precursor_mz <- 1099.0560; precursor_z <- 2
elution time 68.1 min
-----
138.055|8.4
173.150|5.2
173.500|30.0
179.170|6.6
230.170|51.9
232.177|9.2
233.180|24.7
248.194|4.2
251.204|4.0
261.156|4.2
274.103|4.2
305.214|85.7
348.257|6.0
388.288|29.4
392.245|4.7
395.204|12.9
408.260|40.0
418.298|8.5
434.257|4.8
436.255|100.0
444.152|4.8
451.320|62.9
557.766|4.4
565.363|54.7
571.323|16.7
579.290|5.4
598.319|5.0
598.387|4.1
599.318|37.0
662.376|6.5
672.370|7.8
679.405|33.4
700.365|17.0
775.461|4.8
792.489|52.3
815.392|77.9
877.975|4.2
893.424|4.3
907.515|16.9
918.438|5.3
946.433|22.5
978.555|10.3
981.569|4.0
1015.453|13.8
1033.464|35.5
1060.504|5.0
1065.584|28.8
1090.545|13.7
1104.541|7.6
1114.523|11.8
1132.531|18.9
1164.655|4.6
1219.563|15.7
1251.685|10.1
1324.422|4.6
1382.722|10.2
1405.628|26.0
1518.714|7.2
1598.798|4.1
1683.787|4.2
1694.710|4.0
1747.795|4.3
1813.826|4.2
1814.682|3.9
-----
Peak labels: y1 +K[+304.2071] 451.320; y2 +N 565.363; y3 +N 679.405; y4 +L 792.489; y5 +D 907.515; y6 +A 978.555; y7 +S 1065.584; y8 +V 1164.655; y9 +S 1251.685; y10 +M 1382.722; y12 +TD 1598.798; b1 +[+304.2071]-M 436.255; b2 +Y 599.318; b3 +T 700.365; b4 +D 815.392; b5 +M 946.433; b6 +S 1033.464; b7 +V 1132.531; b8 +S 1219.563; b10 +AD 1405.628; b11 +L 1518.714; y3-NH3 662.376; y4-NH3 775.461; b6-H2O 1015.453; b7-H2O 1114.523; a1 408.260; a2 571.323; a3 672.370; a5 918.438; a7 1104.541; parent-NH3++ 1090.545; int(SAD) 274.103; cleaved tag 305.214
Candidate peptides: {"[+304.2071]-MYTDMSVSADLNNK[+304.2071]": "confident"}
PTMs: a TMTpro tag on the N-terminus and a TMTpro tag on K14
Elemental formula: C81[13C]14H155N19[15N]4O31S2
Theoretical neutral mass: 2196.1052 Da
Precursor error: -3.5 ppm
Share of listed intensity explained: 75%
Cleavages seen: 13 of 13
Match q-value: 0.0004
Neutral mass: 2196.097 Da

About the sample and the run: This one is from Rattus norvegicus. Sample details: material: whole brain. Protease for the digest: trypsin. Instrument: Orbitrap Fusion, HCD.